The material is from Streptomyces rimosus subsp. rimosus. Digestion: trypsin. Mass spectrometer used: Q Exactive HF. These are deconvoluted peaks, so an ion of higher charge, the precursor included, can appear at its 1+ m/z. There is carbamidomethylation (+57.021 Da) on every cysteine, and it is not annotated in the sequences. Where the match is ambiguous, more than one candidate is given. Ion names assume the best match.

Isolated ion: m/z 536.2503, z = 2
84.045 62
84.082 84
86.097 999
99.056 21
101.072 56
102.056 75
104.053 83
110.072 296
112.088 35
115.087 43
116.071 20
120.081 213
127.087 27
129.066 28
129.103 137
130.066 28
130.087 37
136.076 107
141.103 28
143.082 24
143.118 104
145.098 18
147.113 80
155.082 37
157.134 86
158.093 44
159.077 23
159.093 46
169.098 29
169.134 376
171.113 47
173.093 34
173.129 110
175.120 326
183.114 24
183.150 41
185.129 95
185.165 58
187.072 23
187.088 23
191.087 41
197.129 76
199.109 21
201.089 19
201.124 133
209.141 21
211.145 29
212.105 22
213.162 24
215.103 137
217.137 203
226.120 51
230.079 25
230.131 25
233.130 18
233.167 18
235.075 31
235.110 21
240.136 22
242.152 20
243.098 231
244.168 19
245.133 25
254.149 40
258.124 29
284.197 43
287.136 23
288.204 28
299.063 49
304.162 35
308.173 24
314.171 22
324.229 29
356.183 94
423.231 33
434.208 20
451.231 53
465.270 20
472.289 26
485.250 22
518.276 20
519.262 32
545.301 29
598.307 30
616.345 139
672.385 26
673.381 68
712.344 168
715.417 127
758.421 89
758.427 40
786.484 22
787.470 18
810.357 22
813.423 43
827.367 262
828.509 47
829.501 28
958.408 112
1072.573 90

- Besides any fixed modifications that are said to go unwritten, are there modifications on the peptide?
  No.

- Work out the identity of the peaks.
  y1: 175.120
y2: 304.162
y3: 451.231
y4: 598.307
y5: 712.344
y6: 827.367
y7: 958.408
b2: 245.133
y1-NH3: 158.093
y2-NH3: 287.136
y3-NH3: 434.208
y6-NH3: 810.357
a2: 217.137
imm(E-H2O): 84.045
imm(L/I): 86.097
imm(E): 102.056
imm(M): 104.053
imm(R-NH3): 112.088
imm(F): 120.081

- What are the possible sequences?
  #1 LMDNFFER: confident

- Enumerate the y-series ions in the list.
  y1, y2, y3, y4, y5, y6 and y7.